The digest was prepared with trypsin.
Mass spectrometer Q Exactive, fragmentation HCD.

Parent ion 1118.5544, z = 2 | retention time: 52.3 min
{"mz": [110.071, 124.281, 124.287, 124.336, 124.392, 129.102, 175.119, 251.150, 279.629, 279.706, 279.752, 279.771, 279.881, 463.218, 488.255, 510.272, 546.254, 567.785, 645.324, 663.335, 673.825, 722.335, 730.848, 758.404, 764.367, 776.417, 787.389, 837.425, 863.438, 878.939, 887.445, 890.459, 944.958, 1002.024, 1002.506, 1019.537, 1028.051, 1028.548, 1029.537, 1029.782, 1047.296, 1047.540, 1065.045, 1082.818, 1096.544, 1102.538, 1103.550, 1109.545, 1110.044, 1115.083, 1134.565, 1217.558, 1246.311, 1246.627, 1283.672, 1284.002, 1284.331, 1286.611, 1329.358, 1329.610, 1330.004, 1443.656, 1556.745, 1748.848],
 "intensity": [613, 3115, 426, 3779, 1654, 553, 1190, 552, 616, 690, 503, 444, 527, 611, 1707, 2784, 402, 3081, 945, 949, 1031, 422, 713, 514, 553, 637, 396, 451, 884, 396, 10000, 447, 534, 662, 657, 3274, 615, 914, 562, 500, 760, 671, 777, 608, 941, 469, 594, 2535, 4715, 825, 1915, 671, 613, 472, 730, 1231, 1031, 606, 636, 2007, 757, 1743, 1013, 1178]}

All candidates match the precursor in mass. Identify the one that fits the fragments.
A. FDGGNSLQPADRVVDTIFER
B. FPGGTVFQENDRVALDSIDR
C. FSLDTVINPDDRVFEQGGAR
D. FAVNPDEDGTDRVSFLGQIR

Final answer: C, FSLDTVINPDDRVFEQGGAR. Count the b and y ions that match: 1 for A, 1 for B, 19 for C and 1 for D.

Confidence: near certain, 99%
Ion assignments:
  175.12 y(1)+
  463.22 b(4)+
  488.26 y(5)+
  546.25 b(5)-H2O+
  567.79 y(10)++
  645.32 b(6)-H2O+
  663.34 b(6)+
  673.83 y(12)++
  722.34 y(13)-NH3++
  730.85 y(13)++
  758.40 b(7)-H2O+
  764.37 y(7)+
  776.42 b(7)+
  787.39 y(14)++
  863.44 y(8)+
  878.94 y(16)-NH3++
  887.45 y(16)++
  890.46 b(8)+
  944.96 y(17)++
  1002.51 y(9)-NH3+
  1019.54 y(9)+
  1102.54 b(10)+
  1103.55 b(10)+ iso1
  1109.55 precursor-H2O++
  1110.04 precursor-NH3++
  1134.57 y(10)+
  1217.56 b(11)+
  1329.61 y(12)-NH3+
  1443.66 y(13)-NH3+
  1556.75 y(14)-NH3+
  1748.85 b(15)+